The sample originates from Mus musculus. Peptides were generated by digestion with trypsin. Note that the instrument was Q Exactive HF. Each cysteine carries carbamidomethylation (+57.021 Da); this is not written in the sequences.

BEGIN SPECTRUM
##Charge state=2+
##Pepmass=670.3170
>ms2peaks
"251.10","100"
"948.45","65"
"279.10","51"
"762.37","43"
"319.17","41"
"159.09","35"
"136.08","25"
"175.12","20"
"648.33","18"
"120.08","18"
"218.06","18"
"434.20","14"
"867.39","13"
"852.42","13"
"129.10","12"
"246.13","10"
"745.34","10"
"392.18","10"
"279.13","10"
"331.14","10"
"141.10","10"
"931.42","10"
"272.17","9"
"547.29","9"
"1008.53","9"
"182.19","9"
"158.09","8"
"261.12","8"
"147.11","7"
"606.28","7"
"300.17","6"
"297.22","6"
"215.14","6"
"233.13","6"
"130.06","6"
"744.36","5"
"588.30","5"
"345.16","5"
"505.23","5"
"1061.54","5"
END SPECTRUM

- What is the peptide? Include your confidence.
  DYIWNTLN(deam)SGR (firm)

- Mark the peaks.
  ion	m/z
a(2)+	251.10
y(8)+	948.45
b(2)+	279.10
y(7)+	762.37
y(3)+	319.17
W immonium	159.09
Y immonium	136.08
y(1)+	175.12
y(6)+	648.33
y(4)+	434.20
y(7)-NH3+	745.34
b(3)+	392.18
y(8)-NH3+	931.42
int. IW-CO	272.17
y(5)+	547.29
y(1)-NH3+	158.09
int. IW	300.17
int. TL	215.14
y(7)-H2O+	744.36
y(9)+	1061.54